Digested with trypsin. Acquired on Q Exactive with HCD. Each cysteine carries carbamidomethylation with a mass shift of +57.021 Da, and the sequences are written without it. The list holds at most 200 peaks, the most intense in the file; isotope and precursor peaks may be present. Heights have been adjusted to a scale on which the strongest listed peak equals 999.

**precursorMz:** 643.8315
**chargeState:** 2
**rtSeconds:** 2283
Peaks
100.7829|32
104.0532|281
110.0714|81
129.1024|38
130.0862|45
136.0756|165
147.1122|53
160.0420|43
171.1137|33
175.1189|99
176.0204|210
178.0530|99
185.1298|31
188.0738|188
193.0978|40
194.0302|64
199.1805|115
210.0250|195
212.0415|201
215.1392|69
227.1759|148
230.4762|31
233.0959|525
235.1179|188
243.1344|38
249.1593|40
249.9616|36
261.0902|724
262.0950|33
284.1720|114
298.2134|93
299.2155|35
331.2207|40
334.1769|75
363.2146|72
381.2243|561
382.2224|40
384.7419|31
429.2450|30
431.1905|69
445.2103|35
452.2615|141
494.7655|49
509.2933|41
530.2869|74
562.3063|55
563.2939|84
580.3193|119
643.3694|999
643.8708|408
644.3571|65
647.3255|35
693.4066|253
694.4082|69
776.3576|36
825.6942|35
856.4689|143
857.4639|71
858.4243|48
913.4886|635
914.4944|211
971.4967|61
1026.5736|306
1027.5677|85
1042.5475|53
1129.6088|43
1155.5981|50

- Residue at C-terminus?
  K (lysine).

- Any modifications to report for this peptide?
  No, there is none to report.

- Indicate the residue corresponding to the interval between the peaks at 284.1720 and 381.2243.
  Observed 97.0523, residue mass 97.0528, matched to proline (P).

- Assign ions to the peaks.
  immonium M (104.0532) | immonium H (110.0714) | y1-H2O (129.1024) | y1-NH3 (130.0862) | immonium Y (136.0756) | y1 (147.1122) | int(IG) (171.1137) | int(EI-CO) (215.1392) | a2 (233.0959) | int(PH) (235.1179) | int(EI) (243.1344) | b2 (261.0902) | b2 isotope (262.0950) | y2 (284.1720) | int(IGY) (334.1769) | y3-H2O (363.2146) | y3 (381.2243) | y4 (452.2615) | y5-NH3 (563.2939) | y5 (580.3193) | y6 (693.4066) | y6 isotope (694.4082) | y7 (856.4689) | y8 (913.4886) | y8 isotope (914.4944) | y9 (1026.5736) | y9 isotope (1027.5677)

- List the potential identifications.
  MEIGYIQAPHK
Assignment confidence: 99%